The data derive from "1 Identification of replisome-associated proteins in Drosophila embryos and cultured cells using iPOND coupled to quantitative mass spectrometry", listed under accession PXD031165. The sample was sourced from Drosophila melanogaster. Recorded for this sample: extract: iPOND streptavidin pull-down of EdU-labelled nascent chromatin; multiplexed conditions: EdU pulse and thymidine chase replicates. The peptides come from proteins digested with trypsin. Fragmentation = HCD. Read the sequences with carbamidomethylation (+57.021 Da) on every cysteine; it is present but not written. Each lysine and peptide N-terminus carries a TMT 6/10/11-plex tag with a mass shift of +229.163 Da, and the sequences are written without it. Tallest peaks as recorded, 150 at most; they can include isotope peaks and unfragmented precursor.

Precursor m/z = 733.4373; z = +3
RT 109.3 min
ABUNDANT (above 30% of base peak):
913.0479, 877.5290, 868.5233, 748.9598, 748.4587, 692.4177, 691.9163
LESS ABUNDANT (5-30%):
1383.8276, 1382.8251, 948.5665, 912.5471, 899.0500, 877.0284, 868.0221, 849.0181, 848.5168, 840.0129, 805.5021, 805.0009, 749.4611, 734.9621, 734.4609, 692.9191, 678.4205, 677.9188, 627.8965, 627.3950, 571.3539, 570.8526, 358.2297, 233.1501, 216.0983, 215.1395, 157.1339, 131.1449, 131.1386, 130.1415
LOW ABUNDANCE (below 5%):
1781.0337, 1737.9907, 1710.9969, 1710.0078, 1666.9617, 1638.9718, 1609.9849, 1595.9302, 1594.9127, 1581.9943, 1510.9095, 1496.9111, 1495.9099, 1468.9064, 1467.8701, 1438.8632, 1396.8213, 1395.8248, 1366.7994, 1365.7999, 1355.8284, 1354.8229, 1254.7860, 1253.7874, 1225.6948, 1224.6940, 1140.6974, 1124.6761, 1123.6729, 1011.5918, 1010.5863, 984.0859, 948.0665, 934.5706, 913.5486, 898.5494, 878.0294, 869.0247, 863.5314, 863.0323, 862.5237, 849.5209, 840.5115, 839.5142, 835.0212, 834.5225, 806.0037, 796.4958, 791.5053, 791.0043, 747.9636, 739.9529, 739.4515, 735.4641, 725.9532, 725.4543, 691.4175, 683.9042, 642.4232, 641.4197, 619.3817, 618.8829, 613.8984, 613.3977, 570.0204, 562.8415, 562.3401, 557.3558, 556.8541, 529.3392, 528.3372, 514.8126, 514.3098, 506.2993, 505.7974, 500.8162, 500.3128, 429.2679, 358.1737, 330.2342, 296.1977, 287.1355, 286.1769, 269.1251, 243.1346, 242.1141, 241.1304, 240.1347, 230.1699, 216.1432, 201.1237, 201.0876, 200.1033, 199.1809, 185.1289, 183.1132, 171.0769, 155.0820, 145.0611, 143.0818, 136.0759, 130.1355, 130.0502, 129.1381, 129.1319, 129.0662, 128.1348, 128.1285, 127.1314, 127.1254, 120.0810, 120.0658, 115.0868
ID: QAVITRELIEIISGAAALT, probability 0.99
Formula: C95[13C]4H173N24[15N]O30
Calculated mass: 2197.2885 Da
Mass error: +0.7 ppm
Bonds covered: 16 of 18
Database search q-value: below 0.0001
Source protein: ATP synthase subunit gamma, mitochondrial (ATPsyngamma, O01666)
Residues: 279-297
Order taken from the database: T5-E7
Peak annotations: 692.4177 is b10^2 isotope | 691.9163 is b10^2 | 748.9598 is b11^2 isotope | 748.4587 is b11^2 | 627.3950 is b9^2 | 805.0009 is b12^2 | 868.0221 is b14-H2O^2 | 877.0284 is b14^2 | 131.1386 is reporter | 627.8965 is b9^2 isotope | 215.1395 is y2-H2O | 131.1449 is reporter | 692.9191 is b10^2 2nd isotope | 570.8526 is b8^2 | 848.5168 is b13^2 | 130.1415 is reporter | 912.5471 is b15^2 | 233.1501 is y2 | 216.0983 is internal SGA | 749.4611 is b11^2 2nd isotope | 1383.8276 is b10 isotope | 358.2297 is b1 | 1382.8251 is b10 | 157.1339 is internal AL-CO | 571.3539 is b8^2 isotope | 127.1314 is reporter | 528.3372 is b3 | 230.1699 is tag ion | 286.1769 is y3-H2O | 145.0611 is internal SG | 120.0658 is y1 | 1496.9111 is b11 isotope | 839.5142 is b13-H2O^2 | 514.3098 is b7^2 | 429.2679 is b2 | 1010.5863 is b7-NH3 | 129.1381 is reporter | 641.4197 is b4 | 948.0665 is b16^2 | 185.1289 is internal AL | 1495.9099 is b11 | 200.1033 is internal GAA | 514.8126 is b7^2 isotope | 183.1132 is internal IS-H2O | 128.1285 is reporter | 143.0818 is internal AA | 505.7974 is b7-NH3^2 | 330.2342 is a1 | 115.0868 is internal AA-CO | 506.2993 is b7-NH3^2 isotope | 1123.6729 is b8-NH3 | 243.1346 is internal EL | 1011.5918 is b7-NH3 isotope | 1124.6761 is b8-NH3 isotope | 287.1355 is internal SGAA | 129.0662 is internal GA | 562.8415 is b8-NH3^2 isotope | 618.8829 is b9-NH3^2 | 127.1254 is reporter | 562.3401 is b8-NH3^2 | 201.1237 is internal IS | 1254.7860 is b9 isotope | 619.3817 is b9-NH3^2 isotope | 1140.6974 is b8 | 129.1319 is reporter | 130.1355 is reporter | 739.4515 is b11-H2O^2 | 1253.7874 is b9 | 1366.7994 is b10-NH3 isotope | 1365.7999 is b10-NH3 | 216.1432 is y2-H2O isotope | 642.4232 is b4 isotope | 1354.8229 is a10 | 128.1348 is reporter | 1355.8284 is a10 isotope | 529.3392 is b3 isotope